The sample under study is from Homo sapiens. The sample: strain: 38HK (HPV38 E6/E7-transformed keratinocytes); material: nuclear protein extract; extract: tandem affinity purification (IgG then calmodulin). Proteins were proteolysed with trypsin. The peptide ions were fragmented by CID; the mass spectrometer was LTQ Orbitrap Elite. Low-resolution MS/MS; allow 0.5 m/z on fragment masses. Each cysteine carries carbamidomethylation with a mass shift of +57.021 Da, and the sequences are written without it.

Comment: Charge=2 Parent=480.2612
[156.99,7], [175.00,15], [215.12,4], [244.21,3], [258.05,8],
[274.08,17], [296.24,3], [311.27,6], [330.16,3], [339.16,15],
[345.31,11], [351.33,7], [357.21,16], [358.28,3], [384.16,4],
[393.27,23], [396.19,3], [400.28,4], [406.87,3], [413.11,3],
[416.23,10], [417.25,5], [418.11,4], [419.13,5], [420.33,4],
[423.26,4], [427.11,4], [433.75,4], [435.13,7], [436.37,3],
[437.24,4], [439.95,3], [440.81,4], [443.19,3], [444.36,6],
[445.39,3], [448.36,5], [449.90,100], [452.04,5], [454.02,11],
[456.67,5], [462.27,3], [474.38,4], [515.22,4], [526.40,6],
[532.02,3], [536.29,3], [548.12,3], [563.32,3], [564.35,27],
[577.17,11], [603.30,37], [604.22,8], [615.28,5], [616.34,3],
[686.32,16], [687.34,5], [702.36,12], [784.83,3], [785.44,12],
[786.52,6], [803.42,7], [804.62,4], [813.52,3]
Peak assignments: b1 at 156.99; y1 at 175.00; b2 at 258.05; y2 at 274.08; b3-H2O at 339.16; y3 at 345.31; b3 at 357.21; b3 isotope at 358.28; y7-H2O 2+ at 393.27; y5 at 603.30; y5 isotope at 604.22; b5 at 615.28; b6 at 686.32; b6 isotope at 687.34; y6 at 702.36; b7 at 785.44; b7 isotope at 786.52; y7 at 803.42; y7 isotope at 804.62
Likeliest peptide: [+43.0058]-LTVEEAVR [high]
Modified residues: carbamylation on the N-terminus
Elemental formula: C40H70N12O15
Calculated monoisotopic mass: 958.5084 Da
Mass error: -0.5 ppm
Explained intensity: 42%
Backbone bonds with an ion: 6 of 7